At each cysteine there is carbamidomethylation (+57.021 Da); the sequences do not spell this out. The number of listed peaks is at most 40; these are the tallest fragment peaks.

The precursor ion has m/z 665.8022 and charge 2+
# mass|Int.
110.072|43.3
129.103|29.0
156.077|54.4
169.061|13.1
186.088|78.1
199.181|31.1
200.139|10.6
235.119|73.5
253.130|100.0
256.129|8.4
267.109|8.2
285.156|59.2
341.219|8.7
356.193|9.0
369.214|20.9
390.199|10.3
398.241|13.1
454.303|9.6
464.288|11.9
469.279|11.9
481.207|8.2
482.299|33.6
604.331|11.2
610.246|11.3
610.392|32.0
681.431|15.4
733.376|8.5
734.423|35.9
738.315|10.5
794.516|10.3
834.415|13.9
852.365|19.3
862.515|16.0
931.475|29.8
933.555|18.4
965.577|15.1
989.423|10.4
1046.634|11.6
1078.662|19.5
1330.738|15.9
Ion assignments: imm H (110.072); y5+ (738.315); y6+ (852.365); y7+ (989.423)
Best hit: NNLHNWDFDR
Estimated probability: 90%
Modified residues: none | Chemical formula: C58H79N19O18 | Precursor mass error: +3.6 ppm | Intensity explained: 9% | Protein: Transcription antitermination protein NusB (nusB, A0A0B7GU81) | Protein positions: 69-78
Probably mixed in: LIDEVHEAGTPTETLNEK (3+, m/z 666.00): y3+ (390.199); y5+ (604.331); y6+ (733.376); y7+ (834.415); y8+ (931.475)

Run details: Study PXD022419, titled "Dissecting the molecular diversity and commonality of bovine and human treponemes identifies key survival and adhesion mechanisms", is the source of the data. Sample conditions: organism: Treponema phagedenis; material: cell pellet. Peptides were generated by digestion with trypsin. These spectra were measured on Q Exactive.